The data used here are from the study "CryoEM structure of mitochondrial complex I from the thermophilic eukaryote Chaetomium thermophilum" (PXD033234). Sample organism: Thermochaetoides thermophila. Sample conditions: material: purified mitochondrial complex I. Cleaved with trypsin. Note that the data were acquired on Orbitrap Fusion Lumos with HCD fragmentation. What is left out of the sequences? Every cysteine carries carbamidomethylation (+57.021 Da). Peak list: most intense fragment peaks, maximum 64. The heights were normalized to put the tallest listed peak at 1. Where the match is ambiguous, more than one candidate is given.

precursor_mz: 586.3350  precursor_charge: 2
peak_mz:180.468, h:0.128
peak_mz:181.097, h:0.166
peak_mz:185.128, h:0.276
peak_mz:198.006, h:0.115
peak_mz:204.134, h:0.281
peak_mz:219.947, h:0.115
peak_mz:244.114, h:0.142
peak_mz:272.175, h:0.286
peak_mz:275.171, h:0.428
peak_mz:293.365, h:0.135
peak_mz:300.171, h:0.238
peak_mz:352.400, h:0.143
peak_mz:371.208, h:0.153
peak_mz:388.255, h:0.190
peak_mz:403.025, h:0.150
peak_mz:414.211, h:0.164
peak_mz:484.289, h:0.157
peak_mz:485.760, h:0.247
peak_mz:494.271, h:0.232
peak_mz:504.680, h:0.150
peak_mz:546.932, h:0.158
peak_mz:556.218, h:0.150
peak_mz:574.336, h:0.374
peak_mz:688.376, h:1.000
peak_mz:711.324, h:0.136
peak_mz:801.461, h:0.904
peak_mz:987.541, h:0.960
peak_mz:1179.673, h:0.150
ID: ALWLNWLAGK - 99%
Modifications: none
Chemical formula: C58H86N14O12
Monoisotopic mass: 1170.6550 Da
Precursor mass error: +0.4 ppm
Matched intensity: 76%
Backbone bonds with an ion: 7 of 9
Protein: Chalcone isomerase-like protein (CTHT_0068870, G0SH64)
Order taken from the database: A1-L2, G9-K10
Assigned peaks:
peak_mz:180.468, h:0.128, id:?
peak_mz:181.097, h:0.166, id:?
peak_mz:185.128, h:0.276, id:b2
peak_mz:198.006, h:0.115, id:?
peak_mz:204.134, h:0.281, id:y2
peak_mz:219.947, h:0.115, id:?
peak_mz:244.114, h:0.142, id:?
peak_mz:272.175, h:0.286, id:internal-LW-CO
peak_mz:275.171, h:0.428, id:y3
peak_mz:293.365, h:0.135, id:?
peak_mz:300.171, h:0.238, id:internal-LW
peak_mz:352.400, h:0.143, id:?
peak_mz:371.208, h:0.153, id:b3
peak_mz:388.255, h:0.190, id:y4
peak_mz:403.025, h:0.150, id:?
peak_mz:414.211, h:0.164, id:internal-WLN
peak_mz:484.289, h:0.157, id:b4
peak_mz:485.760, h:0.247, id:y8-NH3++
peak_mz:494.271, h:0.232, id:y8++
peak_mz:504.680, h:0.150, id:?
peak_mz:546.932, h:0.158, id:?
peak_mz:556.218, h:0.150, id:?
peak_mz:574.336, h:0.374, id:y5
peak_mz:688.376, h:1.000, id:y6
peak_mz:711.324, h:0.136, id:?
peak_mz:801.461, h:0.904, id:y7
peak_mz:987.541, h:0.960, id:y8
peak_mz:1179.673, h:0.150, id:?